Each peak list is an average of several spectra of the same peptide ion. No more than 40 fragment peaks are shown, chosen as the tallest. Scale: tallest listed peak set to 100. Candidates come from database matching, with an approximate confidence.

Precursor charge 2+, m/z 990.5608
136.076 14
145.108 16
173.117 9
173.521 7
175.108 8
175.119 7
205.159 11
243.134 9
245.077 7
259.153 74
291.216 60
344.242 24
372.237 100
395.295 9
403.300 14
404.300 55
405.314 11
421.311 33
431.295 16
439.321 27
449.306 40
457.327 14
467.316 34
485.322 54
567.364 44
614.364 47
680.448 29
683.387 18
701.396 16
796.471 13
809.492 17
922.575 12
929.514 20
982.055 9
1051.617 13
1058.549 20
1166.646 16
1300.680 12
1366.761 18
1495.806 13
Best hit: [iTRAQ4plex]-NIIESLDELELYLK[iTRAQ4plex] (0.99)
Matched intensity: 80%; Stretches of unproven order: none
Ion assignments:
136.076	imm Y
145.108	cleaved tag
243.134	int IE
245.077	int DE
259.153	b1
291.216	y1
344.242	a2
372.237	b2
404.300	y2
457.327	a3
467.316	b3-H2O
485.322	b3
567.364	y3
614.364	b4
680.448	y4
683.387	b5-H2O
701.396	b5
796.471	b6-H2O
809.492	y5
922.575	y6
929.514	b7
982.055	prec-NH3++
1051.617	y7
1058.549	b8
1166.646	y8
1300.680	b10
1366.761	y10
1495.806	y11

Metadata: Sample: Plasmodium falciparum. The technique used to fragment the peptides was HCD.